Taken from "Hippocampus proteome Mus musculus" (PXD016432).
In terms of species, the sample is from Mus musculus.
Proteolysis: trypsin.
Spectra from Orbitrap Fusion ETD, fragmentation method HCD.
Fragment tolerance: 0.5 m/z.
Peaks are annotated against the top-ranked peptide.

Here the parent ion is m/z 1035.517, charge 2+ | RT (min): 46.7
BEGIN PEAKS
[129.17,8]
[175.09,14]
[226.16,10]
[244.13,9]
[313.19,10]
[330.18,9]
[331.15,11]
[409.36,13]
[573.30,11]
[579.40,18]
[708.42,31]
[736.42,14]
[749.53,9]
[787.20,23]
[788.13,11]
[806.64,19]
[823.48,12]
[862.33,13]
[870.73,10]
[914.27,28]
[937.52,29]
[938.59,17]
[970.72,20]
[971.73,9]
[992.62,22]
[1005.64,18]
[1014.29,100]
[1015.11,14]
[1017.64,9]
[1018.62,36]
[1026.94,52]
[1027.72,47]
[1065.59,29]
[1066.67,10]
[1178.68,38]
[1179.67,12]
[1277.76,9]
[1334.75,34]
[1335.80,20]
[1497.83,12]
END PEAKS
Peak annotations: 175.09 [y1] | 226.16 [b2-H2O] | 244.13 [b2] | 313.19 [b3-H2O] | 331.15 [b3] | 409.36 [y3] | 573.30 [b5] | 579.40 [y5] | 708.42 [y6] | 736.42 [b6] | 749.53 [y13(2+)] | 806.64 [y14(2+)] | 823.48 [y7] | 870.73 [y15(2+)] | 914.27 [y16(2+)] | 937.52 [y8] | 938.59 [y8 iso1] | 970.72 [y17(2+)] | 1005.64 [b9] | 1026.94 [prec-H2O(2+)] | 1065.59 [y9] | 1066.67 [y9 iso1] | 1178.68 [y10] | 1179.67 [y10 iso1] | 1277.76 [y11] | 1334.75 [y12] | 1335.80 [y12 iso1] | 1497.83 [y13]
Putative IDs:
* [+43.0058]-SLSQNYGVLKNDEGIAYR - 85%
Mods: carbamylation on the N-terminus
Calculated mass: 2069.0178 Da
Cleavages seen: 15 of 17
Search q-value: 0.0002
Source protein: Peroxiredoxin-2 (Prdx2, Q61171)
Neutral mass: 2069.019 Da